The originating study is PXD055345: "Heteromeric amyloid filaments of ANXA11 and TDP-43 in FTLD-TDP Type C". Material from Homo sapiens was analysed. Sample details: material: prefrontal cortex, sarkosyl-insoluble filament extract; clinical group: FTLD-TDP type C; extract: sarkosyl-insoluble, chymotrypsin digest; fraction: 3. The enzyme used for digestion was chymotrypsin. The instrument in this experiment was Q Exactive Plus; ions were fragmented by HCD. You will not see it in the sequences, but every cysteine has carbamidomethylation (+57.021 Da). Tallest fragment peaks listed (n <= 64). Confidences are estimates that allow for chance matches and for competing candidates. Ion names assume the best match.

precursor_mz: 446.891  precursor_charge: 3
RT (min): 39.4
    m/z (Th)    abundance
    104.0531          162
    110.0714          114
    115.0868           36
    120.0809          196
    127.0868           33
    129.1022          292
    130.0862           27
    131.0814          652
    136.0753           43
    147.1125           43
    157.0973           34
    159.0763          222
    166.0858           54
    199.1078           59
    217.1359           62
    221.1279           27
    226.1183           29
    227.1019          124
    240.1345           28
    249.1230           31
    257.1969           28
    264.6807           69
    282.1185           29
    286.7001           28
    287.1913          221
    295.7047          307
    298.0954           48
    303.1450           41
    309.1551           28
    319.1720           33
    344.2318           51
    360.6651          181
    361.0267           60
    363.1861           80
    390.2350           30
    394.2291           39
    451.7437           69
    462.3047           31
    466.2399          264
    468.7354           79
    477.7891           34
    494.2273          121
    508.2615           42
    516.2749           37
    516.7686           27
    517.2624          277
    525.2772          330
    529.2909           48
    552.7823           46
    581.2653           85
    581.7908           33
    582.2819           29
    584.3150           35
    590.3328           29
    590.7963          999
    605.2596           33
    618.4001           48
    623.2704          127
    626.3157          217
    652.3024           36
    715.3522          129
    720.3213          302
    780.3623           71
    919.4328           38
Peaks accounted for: 166.09 (y1 +F) | 466.24 (y4 +GSR) | 581.27 (y5 +D) | 652.30 (y6 +A) | 780.36 (y8 +GA) | 468.74 (y9++ +R) | 525.28 (y10++ +I) | 590.80 (y11++ +M) | 626.32 (y12++ +A) | 159.08 (b2 +SA) | 919.43 (y9-NH3) | 516.27 (y10-H2O++) | 516.77 (y10-NH3++) | 581.79 (y11-H2O++) | 582.28 (y11-NH3++) | 131.08 (a2) | 104.05 (immonium M) | 120.08 (immonium F)
Proposed peptides:
- SAMIRGAADGSRF (0.99)
Formula: C55H91N19O18S; Matched intensity: 49%; Protein: 5-hydroxymethyl-dUMP N-hydrolase (DNPH1, O43598); Taxon: Homo sapiens; Residues whose order the peaks leave open: G6-A7, G10-R12